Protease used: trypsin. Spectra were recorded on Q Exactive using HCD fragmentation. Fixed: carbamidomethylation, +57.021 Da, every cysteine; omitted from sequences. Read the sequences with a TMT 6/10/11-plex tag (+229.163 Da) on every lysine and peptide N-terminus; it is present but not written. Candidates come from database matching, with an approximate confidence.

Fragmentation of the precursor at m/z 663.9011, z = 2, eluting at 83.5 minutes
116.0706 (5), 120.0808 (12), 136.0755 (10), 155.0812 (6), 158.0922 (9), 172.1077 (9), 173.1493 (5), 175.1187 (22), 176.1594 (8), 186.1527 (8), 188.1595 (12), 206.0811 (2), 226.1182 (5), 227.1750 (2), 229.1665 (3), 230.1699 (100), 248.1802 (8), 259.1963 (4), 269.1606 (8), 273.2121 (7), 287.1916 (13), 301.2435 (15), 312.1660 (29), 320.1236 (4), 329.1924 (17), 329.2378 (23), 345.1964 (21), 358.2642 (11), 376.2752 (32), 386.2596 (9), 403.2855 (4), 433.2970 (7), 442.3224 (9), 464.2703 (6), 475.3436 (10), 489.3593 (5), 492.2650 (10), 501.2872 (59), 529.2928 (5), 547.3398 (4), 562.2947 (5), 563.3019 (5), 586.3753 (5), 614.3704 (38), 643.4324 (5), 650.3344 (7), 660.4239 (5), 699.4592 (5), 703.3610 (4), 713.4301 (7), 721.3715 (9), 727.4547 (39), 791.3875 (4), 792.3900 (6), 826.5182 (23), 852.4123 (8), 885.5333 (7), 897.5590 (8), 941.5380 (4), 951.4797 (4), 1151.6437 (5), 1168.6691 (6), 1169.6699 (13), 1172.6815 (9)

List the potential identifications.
{"GVDILVATPGR": 0.99}

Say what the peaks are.
  158.09 y1-NH3
  175.12 y1
  230.17 intact tag
  259.20 a1
  287.19 b1
  312.17 y3-NH3
  329.19 y3
  358.26 a2
  386.26 b2
  501.29 b3
  586.38 a4
  614.37 b4
  699.46 a5
  713.43 y7
  727.45 b5
  826.52 b6
  897.56 b7
  941.54 y9